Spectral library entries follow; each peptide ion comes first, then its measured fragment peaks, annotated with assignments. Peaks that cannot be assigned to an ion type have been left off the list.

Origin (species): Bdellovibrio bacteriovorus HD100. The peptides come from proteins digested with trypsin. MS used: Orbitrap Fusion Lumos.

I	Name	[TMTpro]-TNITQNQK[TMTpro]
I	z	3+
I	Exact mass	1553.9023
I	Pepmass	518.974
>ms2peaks
451.320=100 [y1]
633.390=78 [b3]
305.214=47 [intact tag]
693.421=46 [y3]
605.395=36 [a3]
716.426=32 [b4-H2O]
579.377=32 [y2]
406.263=26 [b1]
734.435=24 [b4]
562.352=20 [y2-NH3]
804.452=16 [y4-NH3]
676.397=13 [y3-NH3]
492.311=12 [a2]
502.294=10 [b2-H2O]
821.484=10 [y4]
END
Probability correct: 0.99

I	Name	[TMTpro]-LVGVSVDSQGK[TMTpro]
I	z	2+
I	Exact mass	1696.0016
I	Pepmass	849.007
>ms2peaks
418.299=100 [b1]
723.432=76 [y4]
517.367=66 [b2]
1024.556=61 [y7]
1180.648=60 [y9]
974.583=55 [b7]
508.341=50 [y2]
1279.716=48 [y10]
673.456=47 [b4]
574.388=41 [b3]
838.458=40 [y5]
390.304=30 [a1]
305.214=26 [intact tag]
760.488=25 [b5]
451.320=21 [y1]
645.461=19 [a4]
1189.670=16 [b9]
937.526=16 [y6]
636.400=14 [y3]
859.553=13 [b6]
840.001=12 [p-H2O++]
1123.623=11 [y8]
841.548=11 [b6-H2O]
1061.619=11 [b8]
489.372=8 [a2]
1246.701=8 [b10]
742.478=6 [b5-H2O]
619.375=5 [y3-NH3]
1171.663=5 [b9-H2O]
1161.677=4 [a9]
1006.543=4 [y7-H2O]
1261.702=3 [y10-H2O]
1007.533=2 [y7-NH3]
END
Probability correct: 0.99

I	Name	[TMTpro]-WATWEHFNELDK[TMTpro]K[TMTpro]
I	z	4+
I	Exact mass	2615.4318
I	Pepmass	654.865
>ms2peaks
978.499=100 [b5]
110.071=71 [Imm-H]
677.913=61 [y6++]
751.446=61 [y7++]
663.378=60 [b3]
558.282=53 [b6++]
849.453=33 [b4]
562.330=28 [b2]
442.314=26 [y2++]
620.891=24 [y5++]
491.293=23 [b1]
556.370=21 [y4++]
451.320=21 [y1]
819.976=19 [y8++]
499.827=19 [y3++]
546.986=17 [y8+++]
645.367=17 [b3-H2O]
753.359=14 [b9++]
305.214=13 [intact tag]
267.108=9 [int(EH)]
285.134=8 [int(HF)]
742.933=7 [y7-NH3++]
463.298=7 [a1]
257.139=6 [int(HF-CO)]
998.648=4 [y3]
249.097=3 [int(EH-H2O)]
END
Probability correct: 0.99